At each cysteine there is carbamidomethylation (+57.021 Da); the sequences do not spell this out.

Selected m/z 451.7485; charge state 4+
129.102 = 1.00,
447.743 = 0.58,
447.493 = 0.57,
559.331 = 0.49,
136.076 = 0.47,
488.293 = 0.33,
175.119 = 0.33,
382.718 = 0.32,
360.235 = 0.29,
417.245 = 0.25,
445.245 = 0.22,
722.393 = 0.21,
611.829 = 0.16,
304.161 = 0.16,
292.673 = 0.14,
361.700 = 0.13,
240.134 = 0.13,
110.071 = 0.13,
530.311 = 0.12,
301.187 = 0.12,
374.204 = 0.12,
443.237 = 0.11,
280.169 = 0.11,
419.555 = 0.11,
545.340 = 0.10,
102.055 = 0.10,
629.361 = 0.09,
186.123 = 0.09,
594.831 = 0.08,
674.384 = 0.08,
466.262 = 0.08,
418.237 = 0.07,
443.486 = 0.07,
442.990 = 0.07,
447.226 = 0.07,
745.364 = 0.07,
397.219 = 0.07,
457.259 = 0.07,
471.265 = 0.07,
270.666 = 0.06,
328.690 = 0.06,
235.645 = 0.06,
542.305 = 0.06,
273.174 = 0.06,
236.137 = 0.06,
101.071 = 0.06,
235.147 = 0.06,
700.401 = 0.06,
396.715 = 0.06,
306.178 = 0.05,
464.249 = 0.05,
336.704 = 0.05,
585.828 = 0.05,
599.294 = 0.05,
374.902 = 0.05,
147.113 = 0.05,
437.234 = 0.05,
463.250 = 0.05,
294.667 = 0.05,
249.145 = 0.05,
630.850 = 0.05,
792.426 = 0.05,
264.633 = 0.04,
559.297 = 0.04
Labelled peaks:
175.119: y1
304.161: y2
417.245: y3
545.340: y4
273.174: y4^2
674.384: y5
466.262: y7^2
530.311: y8^2
594.831: y9^2
464.249: y11^3
559.297: y13^3
745.364: b6
437.234: b7^2
463.250: b11^3
328.690: y5-18^2
457.259: y7-18^2
585.828: y9-18^2
397.219: b3-17
264.633: b4-17^2
599.294: b5-17
447.493: precursor-17^4
102.055: imm. E
447.743: precursor-17^4 13C
Likeliest peptide: KREMAEKEKEKIER
Certainty: very strong, 99%
Alternatives: none
Calculated mass: 1802.9673 Da
Matched intensity: 34%
Bonds covered: 10 of 13
Protein: Moesin (MSN, P26038)
Neutral mass: 1802.965 Da

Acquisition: The origin of the sample is Homo sapiens. Digestion of the proteins employed trypsin. Which fragmentation method? HCD.